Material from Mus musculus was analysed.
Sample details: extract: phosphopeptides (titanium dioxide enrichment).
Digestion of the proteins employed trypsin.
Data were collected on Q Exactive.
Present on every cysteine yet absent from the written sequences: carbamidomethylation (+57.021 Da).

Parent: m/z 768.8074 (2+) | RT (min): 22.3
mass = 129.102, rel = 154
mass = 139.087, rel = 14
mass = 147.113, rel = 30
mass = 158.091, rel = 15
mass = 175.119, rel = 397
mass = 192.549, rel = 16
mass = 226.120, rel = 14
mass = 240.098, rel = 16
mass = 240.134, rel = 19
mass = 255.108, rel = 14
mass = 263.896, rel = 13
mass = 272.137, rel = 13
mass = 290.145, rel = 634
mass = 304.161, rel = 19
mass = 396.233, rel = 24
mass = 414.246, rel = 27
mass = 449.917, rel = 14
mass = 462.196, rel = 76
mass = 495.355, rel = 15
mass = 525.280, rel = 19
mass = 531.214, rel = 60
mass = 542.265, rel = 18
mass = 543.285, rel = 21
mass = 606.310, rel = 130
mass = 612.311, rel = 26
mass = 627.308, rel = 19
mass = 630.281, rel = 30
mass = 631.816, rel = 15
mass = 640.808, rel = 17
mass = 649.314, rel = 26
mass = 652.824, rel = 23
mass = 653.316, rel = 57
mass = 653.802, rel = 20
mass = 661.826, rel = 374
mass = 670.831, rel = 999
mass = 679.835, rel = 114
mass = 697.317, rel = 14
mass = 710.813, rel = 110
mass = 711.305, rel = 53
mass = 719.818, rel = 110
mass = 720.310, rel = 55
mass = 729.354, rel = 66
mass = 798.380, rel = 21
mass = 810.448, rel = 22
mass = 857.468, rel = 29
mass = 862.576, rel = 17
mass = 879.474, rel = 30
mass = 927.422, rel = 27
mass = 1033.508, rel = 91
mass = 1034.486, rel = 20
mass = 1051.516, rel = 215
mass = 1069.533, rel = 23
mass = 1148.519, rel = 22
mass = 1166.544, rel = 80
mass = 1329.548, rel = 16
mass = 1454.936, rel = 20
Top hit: EKRES[Phospho]VVS[Phospho]GDDR - 99%
Mods: phosphorylation on S5 and phosphorylation on S8
Formula: C54H95N19O29P2
Error: -1.0 ppm
Explained intensity: 34%
Cleavages seen: 5 of 11
Precursor neutral mass: 1535.600 Da
Residues whose order the peaks leave open: E1-R3, S5-S8, G9-D10
Ion assignments:
- 158.091: y1-17
- 175.119: y1
- 240.134: b2-18
- 272.137: y2-18
- 290.145: y2
- 396.233: b3-18
- 414.246: b3
- 462.196: y4
- 525.280: b4-18
- 531.214: y5-98
- 543.285: b4
- 612.311: b5-98
- 630.281: y6-98
- 719.818: precursor-98^2+
- 729.354: y7-98
- 810.448: b7-98